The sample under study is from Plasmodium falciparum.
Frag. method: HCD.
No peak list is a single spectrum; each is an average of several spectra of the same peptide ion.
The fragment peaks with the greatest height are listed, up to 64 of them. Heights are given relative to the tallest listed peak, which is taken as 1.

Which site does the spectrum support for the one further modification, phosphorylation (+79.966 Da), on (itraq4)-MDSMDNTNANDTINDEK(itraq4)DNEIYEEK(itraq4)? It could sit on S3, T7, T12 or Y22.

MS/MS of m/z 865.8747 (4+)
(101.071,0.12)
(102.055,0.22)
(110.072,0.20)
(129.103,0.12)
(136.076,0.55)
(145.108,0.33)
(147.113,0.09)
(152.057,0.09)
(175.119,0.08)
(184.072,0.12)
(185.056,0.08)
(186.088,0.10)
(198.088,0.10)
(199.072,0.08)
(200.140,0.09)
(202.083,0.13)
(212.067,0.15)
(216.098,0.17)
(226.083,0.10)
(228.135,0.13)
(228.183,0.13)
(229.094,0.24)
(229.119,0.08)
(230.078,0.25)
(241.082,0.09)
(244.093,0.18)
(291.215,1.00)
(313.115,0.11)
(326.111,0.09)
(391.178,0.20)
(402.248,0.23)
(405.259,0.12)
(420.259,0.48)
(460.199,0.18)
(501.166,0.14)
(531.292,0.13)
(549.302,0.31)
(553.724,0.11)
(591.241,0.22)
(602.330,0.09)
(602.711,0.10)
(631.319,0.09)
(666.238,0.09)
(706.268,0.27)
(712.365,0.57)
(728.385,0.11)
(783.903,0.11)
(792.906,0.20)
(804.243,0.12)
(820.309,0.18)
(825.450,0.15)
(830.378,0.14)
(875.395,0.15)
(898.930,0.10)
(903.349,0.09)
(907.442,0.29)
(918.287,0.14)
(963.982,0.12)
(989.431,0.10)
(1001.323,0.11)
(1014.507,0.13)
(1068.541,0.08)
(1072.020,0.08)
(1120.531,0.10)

With the modification on S3 there is a fit to b(5) at 804.243 and b(6) at 918.287; with it on T7 there is not. It is S3, and not T12, that fits b(5) at 804.243, b(6) at 918.287 and y(14)²⁺ at 1014.507. With the modification on S3 there is a fit to y(4) at 712.365, y(10)²⁺ at 792.906 and y(12)²⁺ at 907.442; with it on Y22 there is not. S3 bears the modification, and the peptide is (itraq4)-MDS(ph)MDNTNANDTINDEK(itraq4)DNEIYEEK(itraq4).

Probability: 99%
Assigned peaks:
m/z 102.055: immonium E
m/z 136.076: immonium Y
m/z 145.108: whole tag
m/z 186.088: internal-NA
m/z 198.088: internal-NT-H2O
m/z 200.140: internal-IN-CO
m/z 202.083: internal-DN-CO
m/z 216.098: internal-NT
m/z 226.083: internal-NE-H2O
m/z 228.135: internal-IN
m/z 230.078: internal-DN
m/z 244.093: internal-NE
m/z 291.215: y(1)
m/z 391.178: b(2)
m/z 402.248: y(2)-H2O
m/z 420.259: y(2)
m/z 460.199: b(3)-H3PO4
m/z 531.292: y(3)-H2O
m/z 549.302: y(3)
m/z 591.241: b(4)-H3PO4
m/z 631.319: internal-NDEK(itraq4)
m/z 706.268: b(5)-H3PO4
m/z 712.365: y(4)
m/z 728.385: y(9)²⁺
m/z 783.903: y(10)-H2O²⁺
m/z 792.906: y(10)²⁺
m/z 804.243: b(5)
m/z 820.309: b(6)-H3PO4
m/z 825.450: y(5)
m/z 898.930: y(12)-NH3²⁺
m/z 907.442: y(12)²⁺
m/z 918.287: b(6)
m/z 963.982: y(13)²⁺
m/z 1001.323: b(7)-H2O
m/z 1014.507: y(14)²⁺
m/z 1068.541: y(7)
m/z 1072.020: y(15)²⁺
m/z 1120.531: y(16)-NH3²⁺